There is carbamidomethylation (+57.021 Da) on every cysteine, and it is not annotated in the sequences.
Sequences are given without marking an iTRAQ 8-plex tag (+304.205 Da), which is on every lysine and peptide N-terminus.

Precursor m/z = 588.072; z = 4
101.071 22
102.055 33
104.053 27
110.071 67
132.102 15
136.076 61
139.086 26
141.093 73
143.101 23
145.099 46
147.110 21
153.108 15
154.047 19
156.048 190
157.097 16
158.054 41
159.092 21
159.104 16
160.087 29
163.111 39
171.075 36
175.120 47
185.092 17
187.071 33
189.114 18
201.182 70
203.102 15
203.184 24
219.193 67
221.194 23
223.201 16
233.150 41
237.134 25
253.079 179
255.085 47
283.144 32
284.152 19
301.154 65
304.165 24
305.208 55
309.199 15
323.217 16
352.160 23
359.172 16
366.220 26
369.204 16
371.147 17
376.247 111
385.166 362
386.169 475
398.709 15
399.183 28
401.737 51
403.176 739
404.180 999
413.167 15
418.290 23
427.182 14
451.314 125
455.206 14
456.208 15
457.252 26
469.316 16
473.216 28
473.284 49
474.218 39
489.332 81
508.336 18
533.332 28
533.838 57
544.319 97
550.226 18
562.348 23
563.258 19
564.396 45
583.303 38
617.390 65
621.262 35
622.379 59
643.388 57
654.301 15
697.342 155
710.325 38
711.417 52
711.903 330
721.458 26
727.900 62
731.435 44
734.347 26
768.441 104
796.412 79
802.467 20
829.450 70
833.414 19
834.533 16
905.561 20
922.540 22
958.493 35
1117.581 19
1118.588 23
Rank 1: YDNVVPDAEHALVGNK (0.90)
Modifications: only the fixed ones
Formula: C90[13C]14H165N27[15N]2O32
Monoisotopic mass: 2348.2586 Da
Cleavages seen: 9 of 15
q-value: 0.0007
Precursor neutral mass: 2348.259 Da
Fragment assignments:
m/z 451.314: y1
m/z 622.379: y3
m/z 721.458: y4
m/z 834.533: y5
m/z 905.561: y6
m/z 727.900: y11^2+
m/z 583.303: b2
m/z 697.342: b3
m/z 796.412: b4
m/z 768.441: y12-H2O^2+
m/z 102.055: immonium E
m/z 110.071: immonium H
m/z 136.076: immonium Y

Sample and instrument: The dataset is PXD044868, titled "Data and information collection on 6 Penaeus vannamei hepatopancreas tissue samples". Taxon: Penaeus vannamei. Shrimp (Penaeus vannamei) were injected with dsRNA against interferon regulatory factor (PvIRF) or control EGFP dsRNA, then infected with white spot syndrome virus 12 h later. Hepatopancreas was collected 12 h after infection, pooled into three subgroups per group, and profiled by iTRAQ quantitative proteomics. Conditions of this sample: material: hepatopancreas; treatment: white spot syndrome virus infection; time: 12 h post infection. Digest: trypsin. Note that the instrument was Q Exactive HF.